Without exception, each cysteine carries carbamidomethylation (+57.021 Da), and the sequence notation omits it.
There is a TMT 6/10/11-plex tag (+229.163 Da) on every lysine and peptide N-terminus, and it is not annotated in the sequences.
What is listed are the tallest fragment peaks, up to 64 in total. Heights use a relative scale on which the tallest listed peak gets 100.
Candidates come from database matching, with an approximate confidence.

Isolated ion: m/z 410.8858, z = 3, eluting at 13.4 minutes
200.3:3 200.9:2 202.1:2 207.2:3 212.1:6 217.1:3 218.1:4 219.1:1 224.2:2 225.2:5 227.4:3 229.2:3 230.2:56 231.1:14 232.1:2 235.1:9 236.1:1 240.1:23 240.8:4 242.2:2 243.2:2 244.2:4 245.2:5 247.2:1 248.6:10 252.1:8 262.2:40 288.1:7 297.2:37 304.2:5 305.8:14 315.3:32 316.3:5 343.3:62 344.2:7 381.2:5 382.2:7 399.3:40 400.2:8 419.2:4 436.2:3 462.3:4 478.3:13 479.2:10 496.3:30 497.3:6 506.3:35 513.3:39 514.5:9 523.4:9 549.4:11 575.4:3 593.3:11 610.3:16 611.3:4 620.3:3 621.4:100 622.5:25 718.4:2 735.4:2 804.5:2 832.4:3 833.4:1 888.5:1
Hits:
* IYDPNHSR [secure, 99%]
Modified residues: only the fixed ones; Monoisotopic mass: 1229.6356 Da; Cleavages seen: 6 of 7; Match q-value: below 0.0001
Fragment annotation: 244.2 (y2-H2O); 248.6 (y4-NH3 2+ or y4-H2O 2+); 262.2 (y2); 305.8 (y5 2+); 315.3 (a1); 343.3 (b1); 381.2 (y3-H2O); 382.2 (y3-NH3); 399.3 (y3); 400.2 (y3 isotope); 478.3 (a2); 496.3 (y4-NH3); 497.3 (y4-NH3 isotope); 506.3 (b2); 513.3 (y4); 514.5 (y4 isotope); 593.3 (a3 or y5-NH3); 610.3 (y5); 611.3 (y5 isotope); 621.4 (b3); 622.5 (b3 isotope); 718.4 (b4); 832.4 (b5); 833.4 (b5 isotope); 888.5 (y7)

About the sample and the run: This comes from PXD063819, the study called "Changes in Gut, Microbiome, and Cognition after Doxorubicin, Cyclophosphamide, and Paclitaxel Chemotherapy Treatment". The biological source of the sample is Mus musculus. Mice were treated with chemotherapy (doxorubicin, cyclophosphamide and paclitaxel) to relate intestinal inflammation, gut microbiome changes and cognitive changes. Proteins were quantified in one TMT multiplex combining treated and control samples, split into basic-pH super-fractions. For digestion, trypsin was used. Mass spectrometer used: Orbitrap Eclipse. Fragments were measured at unit resolution, so match them within 0.5 m/z.